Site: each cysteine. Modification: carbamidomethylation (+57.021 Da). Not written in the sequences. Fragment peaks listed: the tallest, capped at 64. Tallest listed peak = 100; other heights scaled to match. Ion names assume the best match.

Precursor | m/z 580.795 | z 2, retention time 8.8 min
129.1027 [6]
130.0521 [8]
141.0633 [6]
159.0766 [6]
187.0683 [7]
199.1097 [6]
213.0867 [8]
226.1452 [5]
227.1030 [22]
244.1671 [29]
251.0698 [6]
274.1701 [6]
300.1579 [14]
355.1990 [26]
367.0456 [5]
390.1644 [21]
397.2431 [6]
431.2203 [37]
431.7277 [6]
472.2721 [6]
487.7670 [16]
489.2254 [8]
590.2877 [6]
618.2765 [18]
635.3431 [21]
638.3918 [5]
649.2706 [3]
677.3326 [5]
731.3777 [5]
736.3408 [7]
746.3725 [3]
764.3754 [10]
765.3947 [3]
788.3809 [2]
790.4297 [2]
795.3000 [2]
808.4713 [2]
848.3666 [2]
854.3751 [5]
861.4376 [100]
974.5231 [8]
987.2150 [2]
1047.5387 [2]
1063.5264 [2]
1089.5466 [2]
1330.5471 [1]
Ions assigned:
y(2)	244.1671
y(4)	472.2721
y(5)	635.3431
y(6)	764.3754
y(7)	861.4376
y(7)++	431.2203
y(8)	974.5231
y(8)++	487.7670
y(9)	1089.5466
b(2)	187.0683
b(3)	300.1579
b(7)	788.3809
y(1)-H2O	129.1027
y(3)-H2O	355.1990
y(6)-H2O	746.3725
a(2)	159.0766
internal PE-CO	199.1097
internal PE	227.1030
internal PEY	390.1644
internal PEYVE	618.2765
Top hit: ADLPEYVEPK - 0.99
Bond coverage: 8 of 9 | Observed mass: 1159.575 Da

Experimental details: Sample conditions: organism: Physcomitrella patens. The protein sample was treated with trypsin for digestion. The data come from TripleTOF 5600.